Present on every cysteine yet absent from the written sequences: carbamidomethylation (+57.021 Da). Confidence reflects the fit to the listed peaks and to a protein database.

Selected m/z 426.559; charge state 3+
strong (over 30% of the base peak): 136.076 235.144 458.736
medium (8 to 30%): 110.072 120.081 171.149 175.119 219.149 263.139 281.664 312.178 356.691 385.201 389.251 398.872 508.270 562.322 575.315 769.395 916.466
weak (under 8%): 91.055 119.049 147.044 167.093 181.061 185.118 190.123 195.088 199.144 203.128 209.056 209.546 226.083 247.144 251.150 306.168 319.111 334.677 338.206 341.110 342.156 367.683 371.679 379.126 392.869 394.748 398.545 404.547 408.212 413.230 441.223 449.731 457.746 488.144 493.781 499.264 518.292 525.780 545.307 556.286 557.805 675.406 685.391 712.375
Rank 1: YVVFGHGEIRT (prob. 0.99)
Modifications: none | Formula: C59H88N16O16 | Calculated mass: 1276.6564 Da | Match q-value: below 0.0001 | Protein's organism: Cupriavidus necator | Neutral mass: 1276.655 Da | Order not fixed by the main ion series: I9-T11
Marked peaks: 136.076: immonium Y | 235.144: a2 | 458.736: y8(2+) | 356.691: y6(2+) | 575.315: y5 | 769.395: y7 | 508.270: y9(2+) | 385.201: y7(2+) | 110.072: immonium H | 120.081: immonium F | 219.149: internal VF-CO | 263.139: b2 | 916.466: y8 | 389.251: y3 | 171.149: internal VV-CO | 712.375: y6 | 195.088: internal GH | 557.805: y10(2+) | 247.144: internal VF | 199.144: internal VV | 167.093: internal GH-CO | 449.731: y8-H2O(2+) | 342.156: internal FGH | 499.264: y9-H2O(2+) | 441.223: internal VFGH | 518.292: y4

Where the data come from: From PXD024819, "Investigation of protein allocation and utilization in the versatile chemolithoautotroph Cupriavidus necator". Derived from Cupriavidus necator H16. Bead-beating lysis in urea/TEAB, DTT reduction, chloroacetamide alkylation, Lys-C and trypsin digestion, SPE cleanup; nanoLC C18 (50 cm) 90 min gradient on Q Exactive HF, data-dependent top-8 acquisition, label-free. Sample conditions: strain: H16 (DSM 428); genome: GCA_000009285.2; material: whole cells; setting: chemostat steady state; medium: minimal medium, ammonium limitation (fructose carbon source); dilution rate: 0.25 per hour. The protein sample was treated with trypsin for digestion. How were the spectra acquired? On Q Exactive HF, using HCD.